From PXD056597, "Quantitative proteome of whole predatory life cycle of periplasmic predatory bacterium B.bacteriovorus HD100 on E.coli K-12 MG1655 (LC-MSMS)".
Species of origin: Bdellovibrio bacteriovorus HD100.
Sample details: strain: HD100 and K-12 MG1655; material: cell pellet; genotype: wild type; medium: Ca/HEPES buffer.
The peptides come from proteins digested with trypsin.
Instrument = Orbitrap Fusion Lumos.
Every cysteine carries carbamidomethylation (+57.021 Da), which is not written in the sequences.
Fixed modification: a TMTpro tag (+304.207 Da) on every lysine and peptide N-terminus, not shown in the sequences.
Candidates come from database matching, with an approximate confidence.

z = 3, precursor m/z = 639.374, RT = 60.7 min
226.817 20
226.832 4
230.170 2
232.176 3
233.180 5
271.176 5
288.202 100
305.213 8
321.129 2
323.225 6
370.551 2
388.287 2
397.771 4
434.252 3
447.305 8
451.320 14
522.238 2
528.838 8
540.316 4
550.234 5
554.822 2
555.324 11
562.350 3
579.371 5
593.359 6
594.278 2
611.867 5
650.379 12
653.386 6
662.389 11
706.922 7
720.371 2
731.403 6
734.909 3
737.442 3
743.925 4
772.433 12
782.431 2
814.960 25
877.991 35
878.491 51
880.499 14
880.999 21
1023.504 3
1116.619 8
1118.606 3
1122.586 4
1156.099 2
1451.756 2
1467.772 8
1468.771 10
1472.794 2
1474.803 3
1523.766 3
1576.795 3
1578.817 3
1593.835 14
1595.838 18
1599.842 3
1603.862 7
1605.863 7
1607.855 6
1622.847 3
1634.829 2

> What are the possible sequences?
GKVYENLTDIR
Estimated confidence: 0.99

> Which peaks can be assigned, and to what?
288.202: y2
731.403: y6
1023.504: y8
1122.586: y9
397.771: b2++
447.305: b3++
528.838: b4++
593.359: b5++
650.379: b6++
706.922: b7++
814.960: b9++
271.176: y2-NH3
305.213: intact tag